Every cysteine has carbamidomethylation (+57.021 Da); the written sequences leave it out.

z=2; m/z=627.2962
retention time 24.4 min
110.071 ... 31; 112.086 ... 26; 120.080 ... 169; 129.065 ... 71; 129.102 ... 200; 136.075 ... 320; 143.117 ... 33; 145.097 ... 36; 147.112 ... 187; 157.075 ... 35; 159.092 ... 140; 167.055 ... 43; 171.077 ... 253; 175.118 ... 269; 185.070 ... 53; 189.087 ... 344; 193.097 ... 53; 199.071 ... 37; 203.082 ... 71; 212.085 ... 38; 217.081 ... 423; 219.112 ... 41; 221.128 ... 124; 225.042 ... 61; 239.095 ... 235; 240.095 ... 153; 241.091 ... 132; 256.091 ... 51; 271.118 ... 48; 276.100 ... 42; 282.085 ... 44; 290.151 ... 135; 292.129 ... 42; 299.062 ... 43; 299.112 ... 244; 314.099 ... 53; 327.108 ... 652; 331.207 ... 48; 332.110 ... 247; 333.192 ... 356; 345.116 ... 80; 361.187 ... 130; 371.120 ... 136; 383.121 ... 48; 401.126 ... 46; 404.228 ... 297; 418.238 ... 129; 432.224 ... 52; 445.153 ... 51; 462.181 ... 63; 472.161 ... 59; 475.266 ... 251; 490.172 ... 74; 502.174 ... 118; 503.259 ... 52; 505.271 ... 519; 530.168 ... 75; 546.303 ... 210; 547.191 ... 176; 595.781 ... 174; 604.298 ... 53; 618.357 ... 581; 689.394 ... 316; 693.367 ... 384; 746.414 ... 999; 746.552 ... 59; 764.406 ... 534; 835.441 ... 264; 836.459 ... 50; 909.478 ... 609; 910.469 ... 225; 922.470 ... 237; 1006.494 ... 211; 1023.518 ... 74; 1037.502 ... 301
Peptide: TDDSAAFAAAWK (confident)
Mods: none
Elemental formula: C56H80N14O19
Monoisotopic mass: 1252.5724 Da
Precursor mass error: +4.3 ppm
Matched intensity: 39%
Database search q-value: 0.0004
Residues whose order the peaks leave open: T1-D2
Fragment matches: immonium F 120.080 | y1-H2O 129.102 | y1 147.112 | immonium W 159.092 | a2 189.087 | b2-H2O 199.071 | b2 217.081 | AAF internal 290.151 | b3-H2O 314.099 | b3 332.110 | y2 333.192 | AAFA internal 361.187 | b4-H2O 401.126 | y3 404.228 | a5 462.181 | b5-H2O 472.161 | y4 475.266 | b5 490.172 | y5 546.303 | y6 693.367 | y7 764.406 | y8 835.441 | y9 922.470 | y10 1037.502

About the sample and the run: The sample was obtained from Arabidopsis thaliana. The peptides result from digestion with trypsin. Spectra were recorded on Orbitrap Fusion Lumos using HCD fragmentation.